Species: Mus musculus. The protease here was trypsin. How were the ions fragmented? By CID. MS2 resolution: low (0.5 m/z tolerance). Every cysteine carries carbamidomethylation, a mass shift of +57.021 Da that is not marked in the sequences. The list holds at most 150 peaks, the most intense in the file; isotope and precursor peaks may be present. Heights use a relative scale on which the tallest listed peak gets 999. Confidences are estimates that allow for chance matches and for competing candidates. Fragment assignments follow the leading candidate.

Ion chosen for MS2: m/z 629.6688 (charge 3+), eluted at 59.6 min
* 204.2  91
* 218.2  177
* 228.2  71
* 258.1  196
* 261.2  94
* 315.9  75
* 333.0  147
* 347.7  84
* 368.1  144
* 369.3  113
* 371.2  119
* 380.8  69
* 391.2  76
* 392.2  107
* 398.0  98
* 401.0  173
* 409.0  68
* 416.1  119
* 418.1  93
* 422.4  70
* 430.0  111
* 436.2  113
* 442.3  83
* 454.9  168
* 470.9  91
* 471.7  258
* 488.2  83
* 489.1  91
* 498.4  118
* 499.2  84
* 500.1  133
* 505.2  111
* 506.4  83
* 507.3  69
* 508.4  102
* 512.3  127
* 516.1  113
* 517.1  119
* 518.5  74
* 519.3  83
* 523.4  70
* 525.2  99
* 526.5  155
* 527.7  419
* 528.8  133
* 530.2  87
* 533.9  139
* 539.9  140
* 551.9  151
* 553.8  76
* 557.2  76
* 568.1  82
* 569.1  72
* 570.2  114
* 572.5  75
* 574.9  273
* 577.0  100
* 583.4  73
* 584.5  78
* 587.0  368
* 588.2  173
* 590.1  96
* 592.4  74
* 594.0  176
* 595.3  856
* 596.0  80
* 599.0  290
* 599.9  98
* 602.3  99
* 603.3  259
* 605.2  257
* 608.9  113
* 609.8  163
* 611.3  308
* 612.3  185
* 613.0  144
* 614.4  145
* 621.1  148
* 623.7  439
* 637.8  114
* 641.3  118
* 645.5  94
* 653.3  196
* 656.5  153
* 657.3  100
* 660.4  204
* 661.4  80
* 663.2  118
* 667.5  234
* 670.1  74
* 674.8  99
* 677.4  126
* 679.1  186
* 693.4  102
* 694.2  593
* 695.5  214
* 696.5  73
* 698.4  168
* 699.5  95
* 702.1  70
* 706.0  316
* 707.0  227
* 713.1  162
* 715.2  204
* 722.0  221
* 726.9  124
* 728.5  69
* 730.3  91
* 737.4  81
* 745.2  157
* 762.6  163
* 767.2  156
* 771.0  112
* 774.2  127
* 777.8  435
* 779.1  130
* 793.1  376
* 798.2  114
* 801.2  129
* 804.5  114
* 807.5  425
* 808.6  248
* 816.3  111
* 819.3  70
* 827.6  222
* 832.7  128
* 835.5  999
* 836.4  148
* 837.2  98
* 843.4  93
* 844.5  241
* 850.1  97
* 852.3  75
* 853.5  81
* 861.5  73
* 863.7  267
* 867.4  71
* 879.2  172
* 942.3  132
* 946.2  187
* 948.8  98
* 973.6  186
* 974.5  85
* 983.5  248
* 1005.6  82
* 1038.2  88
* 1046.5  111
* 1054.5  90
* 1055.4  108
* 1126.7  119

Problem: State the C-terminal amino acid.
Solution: Lysine, written K.

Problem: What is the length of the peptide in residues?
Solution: 16 residues long.

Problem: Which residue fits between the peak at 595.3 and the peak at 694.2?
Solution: Gap of 98.9 observed, consistent with residue mass 99.1 for valine (V).

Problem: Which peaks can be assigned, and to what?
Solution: b3 (333.0); y9(2+) (527.7); y10-H2O(2+) (583.4); y10(2+) (592.4); y5 (595.3); precursor-H2O(3+) (623.7); y6 (694.2); y13(2+) (777.8); y7 (807.5); y7 M+1 (808.6); y14(2+) (835.5); b8 (946.2); y9 (1054.5)

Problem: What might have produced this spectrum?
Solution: {"CGDLEEELK[+6.0201]IVTNNLK[+6.0201]": 0.99}

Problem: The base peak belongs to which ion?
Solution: At m/z 835.5 the ion is y14(2+), which denotes the last 14 residues (DLEEELKIVTNNLK), charge 2+.

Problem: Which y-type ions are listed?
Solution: y5, y6, y7, y9, y10, y13 and y14.